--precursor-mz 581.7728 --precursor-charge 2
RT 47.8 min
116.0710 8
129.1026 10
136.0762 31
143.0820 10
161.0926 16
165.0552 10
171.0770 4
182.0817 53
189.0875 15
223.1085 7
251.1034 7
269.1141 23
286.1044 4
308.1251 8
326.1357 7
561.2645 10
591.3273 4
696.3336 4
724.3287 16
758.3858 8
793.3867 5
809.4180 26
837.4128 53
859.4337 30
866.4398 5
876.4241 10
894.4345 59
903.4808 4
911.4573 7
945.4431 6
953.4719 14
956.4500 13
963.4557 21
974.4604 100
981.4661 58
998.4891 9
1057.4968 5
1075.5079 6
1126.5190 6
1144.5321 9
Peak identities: 136.08: Y immonium | 161.09: a2 | 171.08: b2-H2O | 182.08: y1 | 189.09: b2 | 251.10: y2-H2O | 269.11: y2 | 286.10: b3-H2O | 308.13: y3-H2O | 326.14: y3 | 561.26: b5 | 696.33: a6 | 724.33: b6 | 758.39: y6 | 809.42: a7 | 837.41: b7 | 859.43: y7 | 866.44: a8 | 876.42: b8-H2O | 894.43: b8 | 953.47: a9 | 956.45: y8-H2O | 963.46: b9-H2O | 974.46: y8 | 981.47: b9 | 1057.50: y9-H2O | 1075.51: y9
Peptide: STDTRYLGSY - 0.99
Molecular formula: C50H75N13O19
Error: +0.7 ppm
Matched intensity: 86%
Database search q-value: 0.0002
Species: Homo sapiens
Observed mass: 1161.531 Da

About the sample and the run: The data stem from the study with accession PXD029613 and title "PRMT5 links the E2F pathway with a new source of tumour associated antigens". The sample comes from Homo sapiens. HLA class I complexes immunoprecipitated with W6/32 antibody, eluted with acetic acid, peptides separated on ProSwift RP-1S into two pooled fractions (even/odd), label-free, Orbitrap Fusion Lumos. The sample: strain: HCT116; material: colon cancer cells. There was no protease digestion in this experiment. Acquisition instrument: Orbitrap Fusion Lumos.